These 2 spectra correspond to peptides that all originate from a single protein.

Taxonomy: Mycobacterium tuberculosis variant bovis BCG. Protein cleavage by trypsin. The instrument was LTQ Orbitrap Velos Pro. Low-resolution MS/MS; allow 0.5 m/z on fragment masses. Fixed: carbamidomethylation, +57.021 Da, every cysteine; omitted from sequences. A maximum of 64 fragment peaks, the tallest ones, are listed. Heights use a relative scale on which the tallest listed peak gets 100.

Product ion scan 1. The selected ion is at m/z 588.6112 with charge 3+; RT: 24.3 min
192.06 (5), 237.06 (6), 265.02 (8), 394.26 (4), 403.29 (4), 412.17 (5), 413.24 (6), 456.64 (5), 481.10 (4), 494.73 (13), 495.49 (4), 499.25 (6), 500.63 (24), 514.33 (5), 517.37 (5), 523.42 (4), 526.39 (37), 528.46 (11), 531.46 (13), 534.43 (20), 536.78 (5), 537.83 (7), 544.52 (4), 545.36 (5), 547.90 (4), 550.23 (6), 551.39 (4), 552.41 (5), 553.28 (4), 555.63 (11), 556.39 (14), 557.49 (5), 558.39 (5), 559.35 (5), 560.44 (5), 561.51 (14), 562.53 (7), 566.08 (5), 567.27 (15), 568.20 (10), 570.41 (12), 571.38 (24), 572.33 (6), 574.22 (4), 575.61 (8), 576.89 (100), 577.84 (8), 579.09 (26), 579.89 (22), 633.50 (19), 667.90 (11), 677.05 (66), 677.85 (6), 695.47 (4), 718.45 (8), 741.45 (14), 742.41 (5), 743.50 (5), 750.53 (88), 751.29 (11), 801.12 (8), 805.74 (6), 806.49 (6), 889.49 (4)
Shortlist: {"YTM[+15.9949]SLTPGAEFHTHR": "99%"}
Labelled peaks: [(413.24, "y3 +THR"), (550.23, "y4 +H"), (526.39, "y9++"), (576.89, "y10++ +T"), (633.50, "y11++ +L"), (677.05, "y12++ +S"), (750.53, "y13++ +M[+15.9949]"), (500.63, "y13+++"), (801.12, "y14++ +T"), (265.02, "b2 +YT"), (412.17, "b3 +M[+15.9949]"), (499.25, "b4 +S"), (741.45, "y13-H2O++"), (237.06, "a2"), (534.43, "b10++ or y14+++")]

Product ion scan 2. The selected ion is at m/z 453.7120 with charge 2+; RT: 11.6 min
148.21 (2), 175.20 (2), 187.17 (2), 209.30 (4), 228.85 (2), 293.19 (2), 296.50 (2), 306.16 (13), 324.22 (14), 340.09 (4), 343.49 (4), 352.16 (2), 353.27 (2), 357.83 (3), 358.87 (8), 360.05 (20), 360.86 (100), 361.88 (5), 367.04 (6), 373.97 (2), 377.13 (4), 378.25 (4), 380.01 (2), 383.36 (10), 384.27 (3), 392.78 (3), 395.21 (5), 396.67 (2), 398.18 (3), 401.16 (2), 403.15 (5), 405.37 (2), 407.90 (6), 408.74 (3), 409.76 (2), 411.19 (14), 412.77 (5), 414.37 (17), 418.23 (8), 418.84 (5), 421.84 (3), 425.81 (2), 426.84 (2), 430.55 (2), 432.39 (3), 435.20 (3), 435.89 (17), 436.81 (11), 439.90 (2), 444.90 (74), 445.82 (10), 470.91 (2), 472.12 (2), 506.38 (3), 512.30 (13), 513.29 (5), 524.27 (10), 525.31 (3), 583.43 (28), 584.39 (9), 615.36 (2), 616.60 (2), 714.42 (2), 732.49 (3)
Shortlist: {"ADHAEHAR": "99%"}
Labelled peaks: [(175.20, "y1 +R"), (383.36, "y3 +HA"), (512.30, "y4 +E"), (583.43, "y5 +A"), (360.86, "y6++ +H"), (418.23, "y7++ +D"), (324.22, "b3 +ADH"), (395.21, "b4 +A"), (524.27, "b5 +E"), (732.49, "b7 +HA"), (306.16, "b3-H2O"), (377.13, "b4-H2O"), (444.90, "p-H2O++"), (384.27, "y3 M+1"), (513.29, "y4 M+1"), (525.31, "b5 M+1"), (584.39, "y5 M+1")]

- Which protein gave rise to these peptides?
  tRNA (adenine(58)-N(1))-methyltransferase TrmI (trmI, P9WFZ1).

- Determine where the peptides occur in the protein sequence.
  YTMSLTPGAEFHTHR (23-37), ADHAEHAR (134-141).

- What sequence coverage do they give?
  23 of 280 residues covered (8%).